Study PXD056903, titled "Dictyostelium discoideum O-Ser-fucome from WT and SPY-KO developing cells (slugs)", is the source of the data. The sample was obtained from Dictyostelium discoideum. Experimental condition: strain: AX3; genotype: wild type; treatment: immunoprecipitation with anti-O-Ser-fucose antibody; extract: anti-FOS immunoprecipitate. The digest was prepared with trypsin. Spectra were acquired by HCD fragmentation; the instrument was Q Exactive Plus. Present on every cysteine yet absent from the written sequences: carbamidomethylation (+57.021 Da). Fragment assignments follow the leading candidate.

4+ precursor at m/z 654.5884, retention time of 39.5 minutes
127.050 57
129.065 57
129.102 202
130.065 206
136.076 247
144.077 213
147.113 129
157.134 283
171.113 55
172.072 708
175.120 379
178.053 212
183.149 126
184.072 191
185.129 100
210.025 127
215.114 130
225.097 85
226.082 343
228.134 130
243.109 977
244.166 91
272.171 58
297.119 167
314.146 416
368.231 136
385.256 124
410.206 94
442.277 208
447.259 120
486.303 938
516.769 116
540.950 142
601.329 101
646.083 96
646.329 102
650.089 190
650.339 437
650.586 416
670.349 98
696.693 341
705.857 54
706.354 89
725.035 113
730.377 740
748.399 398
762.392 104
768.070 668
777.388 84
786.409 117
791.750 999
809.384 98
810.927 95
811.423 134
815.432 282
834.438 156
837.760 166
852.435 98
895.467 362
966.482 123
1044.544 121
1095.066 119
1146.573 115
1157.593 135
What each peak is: 129.065 [internal GA] | 144.077 [a2] | 157.134 [internal AI-28] | 172.072 [b2] | 175.120 [y1] | 185.129 [internal AI] | 215.114 [a3] | 225.097 [b3-18] | 226.082 [b3-17] | 243.109 [b3] | 297.119 [b4-17] | 314.146 [b4] | 368.231 [y3-17] | 385.256 [y3] | 410.206 [b5-17] | 486.303 [y4] | 516.769 [y8^2] | 601.329 [y5] | 650.089 [parent-18^4] | 650.339 [parent-17^4] | 650.586 [parent-17^4 13C] | 696.693 [y18^3] | 730.377 [y19^3] | 748.399 [y6] | 768.070 [y20^3] | 791.750 [y21^3] | 815.432 [y22^3] | 834.438 [y23^3] | 852.435 [b17-17^2] | 895.467 [y7] | 966.482 [y16^2] | 1044.544 [y18^2] | 1095.066 [y19^2] | 1146.573 [y9]
Candidates:
1. NGAAITGVTDRNTVVNHFFDTPIR (high)
Chemical formula: C114H179N35O36; Theoretical neutral mass: 2614.3252 Da; Mass error: -0.3 ppm; Matched intensity: 74%; Bond coverage: 15 of 23; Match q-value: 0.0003